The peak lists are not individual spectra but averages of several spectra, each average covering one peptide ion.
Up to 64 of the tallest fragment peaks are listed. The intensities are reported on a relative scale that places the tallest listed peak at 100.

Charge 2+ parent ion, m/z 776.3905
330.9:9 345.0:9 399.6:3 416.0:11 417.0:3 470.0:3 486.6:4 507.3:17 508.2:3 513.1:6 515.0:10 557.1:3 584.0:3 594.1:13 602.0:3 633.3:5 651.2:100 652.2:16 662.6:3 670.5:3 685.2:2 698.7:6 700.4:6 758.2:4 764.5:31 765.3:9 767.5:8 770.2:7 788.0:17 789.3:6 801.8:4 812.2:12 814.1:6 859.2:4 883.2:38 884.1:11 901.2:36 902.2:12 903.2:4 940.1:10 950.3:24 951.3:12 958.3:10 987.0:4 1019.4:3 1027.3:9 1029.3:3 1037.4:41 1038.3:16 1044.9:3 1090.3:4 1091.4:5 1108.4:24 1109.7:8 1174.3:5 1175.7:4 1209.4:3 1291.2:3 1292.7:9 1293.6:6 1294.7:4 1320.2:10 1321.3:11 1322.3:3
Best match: VC[+57.0215]ALASWLGSFQGR (firm)
Cleavages seen: 9 of 13 | Protein match: Leucine-rich repeat transmembrane neuronal protein 2 (Lrrtm2, D4A7P2) | Location: 319-332 | Species: Rattus norvegicus
Labelled peaks: y6+ = 651.2; y9+ = 1037.4; b8-H2O+ = 883.2; b8+ = 901.2; y7+ = 764.5; y10+ = 1108.4; y8+ = 950.3; y4+ = 507.3; b7+ = 788.0; y9+ M+1 = 1038.3; y6+ M+1 = 652.2; y5+ = 594.1; y8+ M+1 = 951.3; b8+ M+1 = 902.2; b8-H2O+ M+1 = 884.1; a4+ = 416.0; b9-H2O+ = 940.1; b5+ = 515.0; b9+ = 958.3; b3+ = 330.9; y12+ = 1292.7; b10-H2O+ = 1027.3; b7-H2O+ = 770.2; y12+ M+1 = 1293.6; y10-NH3+ = 1091.4; b11-H2O+ = 1174.3; y10-H2O+ = 1090.3; b6+ = 602.0; b6-H2O+ = 584.0; y4+ M+1 = 508.2; y9-H2O+ = 1019.4

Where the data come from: The sample was taken from Rattus norvegicus. How were the ions fragmented? By CID. MS2 resolution: low (0.5 m/z tolerance).